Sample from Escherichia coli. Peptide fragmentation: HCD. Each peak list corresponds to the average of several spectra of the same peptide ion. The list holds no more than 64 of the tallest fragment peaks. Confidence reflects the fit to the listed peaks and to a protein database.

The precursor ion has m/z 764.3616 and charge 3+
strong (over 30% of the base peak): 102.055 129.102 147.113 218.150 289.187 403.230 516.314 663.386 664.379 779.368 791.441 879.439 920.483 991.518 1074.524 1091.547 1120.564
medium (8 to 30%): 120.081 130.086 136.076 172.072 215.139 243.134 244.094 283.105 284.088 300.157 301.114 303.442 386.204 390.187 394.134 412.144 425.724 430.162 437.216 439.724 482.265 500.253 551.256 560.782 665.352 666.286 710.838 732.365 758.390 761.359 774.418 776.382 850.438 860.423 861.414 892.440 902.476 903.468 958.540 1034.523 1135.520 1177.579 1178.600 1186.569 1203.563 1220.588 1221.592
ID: LGEHNIDVLEGNE[Phospho]QFINAAK
Reliability: 0.99
Intensity explained: 62%
Bond coverage: 15 of 19
Order not shown by the fragments: L1-E3, I6-D7, N12-E13
Fragment matches: 102.055 = Imm-E | 120.081 = Imm-F | 129.102 = y1-H2O+ | 130.086 = y1-NH3+ | 147.113 = y1+ | 172.072 = int. GN | 215.139 = int. LE-CO | 218.150 = y2+ | 243.134 = int. LE | 283.105 = int. EGN-H2O | 289.187 = y3+ | 300.157 = b3+ | 301.114 = int. EGN | 386.204 = y4-NH3+ | 390.187 = b7++ | 403.230 = y4+ | 437.216 = b4+ | 439.724 = b8++ | 516.314 = y5+ | 551.256 = b5+ | 560.782 = b10++ | 663.386 = y6+ | 664.379 = y6+ M+1 | 761.359 = b7-H2O+ | 774.418 = y7-NH3+ | 779.368 = b7+ | 791.441 = y7+ | 860.423 = b8-H2O+ | 861.414 = b8-NH3+ | 991.518 = b9+ | 1120.564 = b10+ | 1177.579 = b11+ | 1178.600 = b11+ M+1